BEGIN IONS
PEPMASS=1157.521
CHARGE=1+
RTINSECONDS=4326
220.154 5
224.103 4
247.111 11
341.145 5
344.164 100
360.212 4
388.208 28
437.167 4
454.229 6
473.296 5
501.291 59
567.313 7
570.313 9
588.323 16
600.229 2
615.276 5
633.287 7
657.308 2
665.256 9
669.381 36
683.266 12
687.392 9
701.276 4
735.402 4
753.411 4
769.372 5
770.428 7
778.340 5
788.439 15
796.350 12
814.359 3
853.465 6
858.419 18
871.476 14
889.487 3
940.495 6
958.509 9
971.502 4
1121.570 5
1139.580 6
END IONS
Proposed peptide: SAYDYTIPPM
Est. probability: 0.99
PTMs: none
Chemical formula: C53H76N10O17S
Calculated mass: 1156.5111 Da
Matched intensity: 31%
Cleavages seen: 5 of 9
Protein: Deoxyuridine 5'-triphosphate nucleotidohydrolase, mitochondrial (DUT, P33316)
Protein positions: 140-149
Organism: Homo sapiens
Observed mass: 1156.514 Da
Residues the ladder does not order: S1-D4, P9-M10
Ion assignments: y2 at 247.11; y3 at 344.16; b4 at 437.17; b5 at 600.23; b6 at 701.28; b7 at 814.36; b6-H2O at 683.27; b7-H2O at 796.35

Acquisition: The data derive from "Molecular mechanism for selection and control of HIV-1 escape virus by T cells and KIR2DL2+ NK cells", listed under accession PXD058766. The study's record names Homo sapiens and Human immunodeficiency virus 1. Conditions of this sample: strain: CD4.221-C*12:02; material: B lymphoblastoid cells; treatment: HIV-1 NL4-3 PolV472A infection; genotype: virus Pol V472A mutant; time: 3 days post infection; extract: HLA class I peptides (W6/32 immunoprecipitation); fraction: odd fraction pool. Sample preparation did not include digestion with a protease. Run on Q Exactive HF.